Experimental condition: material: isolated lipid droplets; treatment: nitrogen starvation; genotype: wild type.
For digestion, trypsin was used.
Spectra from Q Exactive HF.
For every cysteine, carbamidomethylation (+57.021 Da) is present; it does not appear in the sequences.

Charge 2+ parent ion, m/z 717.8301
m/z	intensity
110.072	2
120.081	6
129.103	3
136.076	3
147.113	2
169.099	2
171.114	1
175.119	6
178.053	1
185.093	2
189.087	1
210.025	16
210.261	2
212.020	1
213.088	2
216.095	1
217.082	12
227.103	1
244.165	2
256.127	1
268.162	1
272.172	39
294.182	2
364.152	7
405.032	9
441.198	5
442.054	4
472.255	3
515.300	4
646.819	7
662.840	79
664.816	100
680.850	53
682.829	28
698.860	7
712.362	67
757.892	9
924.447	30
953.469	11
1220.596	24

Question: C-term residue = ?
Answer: Arginine (R)

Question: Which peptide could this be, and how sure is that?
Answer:
* SEFFPDPEVDPR: 99%

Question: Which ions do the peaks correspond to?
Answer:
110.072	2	?
120.081	6	immonium F
129.103	3	?
136.076	3	?
147.113	2	?
169.099	2	?
171.114	1	?
175.119	6	y1+
178.053	1	?
185.093	2	?
189.087	1	a2+
210.025	16	?
210.261	2	?
212.020	1	?
213.088	2	?
216.095	1	?
217.082	12	b2+
227.103	1	?
244.165	2	?
256.127	1	?
268.162	1	?
272.172	39	y2+
294.182	2	?
364.152	7	b3+
405.032	9	?
441.198	5	int. DPEV
442.054	4	?
472.255	3	?
515.300	4	?
646.819	7	?
662.840	79	?
664.816	100	?
680.850	53	?
682.829	28	?
698.860	7	?
712.362	67	y6+
757.892	9	?
924.447	30	y8+
953.469	11	?
1220.596	24	?

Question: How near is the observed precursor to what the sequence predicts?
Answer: Theory gives m/z 717.8304; the error is then -0.5 ppm.

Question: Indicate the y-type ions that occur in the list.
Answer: y1, y2, y6 and y8.